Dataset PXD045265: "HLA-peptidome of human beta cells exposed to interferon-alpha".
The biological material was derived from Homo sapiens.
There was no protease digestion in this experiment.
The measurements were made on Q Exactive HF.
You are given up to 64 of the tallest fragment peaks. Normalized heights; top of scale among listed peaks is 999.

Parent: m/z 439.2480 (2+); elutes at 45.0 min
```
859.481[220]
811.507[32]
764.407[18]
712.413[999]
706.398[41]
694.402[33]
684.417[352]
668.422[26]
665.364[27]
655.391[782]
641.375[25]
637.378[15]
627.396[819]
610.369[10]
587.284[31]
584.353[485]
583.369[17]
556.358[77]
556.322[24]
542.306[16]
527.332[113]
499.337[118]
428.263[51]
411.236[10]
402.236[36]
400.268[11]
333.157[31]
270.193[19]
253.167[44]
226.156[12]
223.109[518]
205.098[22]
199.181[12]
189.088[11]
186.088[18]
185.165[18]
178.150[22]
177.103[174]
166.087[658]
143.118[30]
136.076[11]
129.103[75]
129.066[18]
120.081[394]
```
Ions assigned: {"712.413": "b8", "627.396": "a7", "655.391": "b7", "166.087": "y1", "223.109": "y2", "584.353": "b6", "120.081": "Imm-F", "684.417": "a8", "499.337": "a5", "527.332": "b5", "556.358": "a6", "428.263": "b4", "253.167": "b2-NH3", "694.402": "b8-H2O", "333.157": "y4-H2O", "205.098": "y2-H2O", "270.193": "b2", "186.088": "int GAG", "129.066": "int GA", "764.407": "y8", "637.378": "b7-H2O", "400.268": "a4", "411.236": "b4-NH3"}
Proposed peptides:
* IRASVGAGF: 0.99
Modifications: none | Chemical formula: C39H64N12O11 | Calculated monoisotopic mass: 876.4818 Da | Matched intensity: 87% | Bond coverage: 7 of 8 | Source protein: C-1-tetrahydrofolate synthase, cytoplasmic (MTHFD1, P11586) | Residues: 891-899 | Protein's organism: Homo sapiens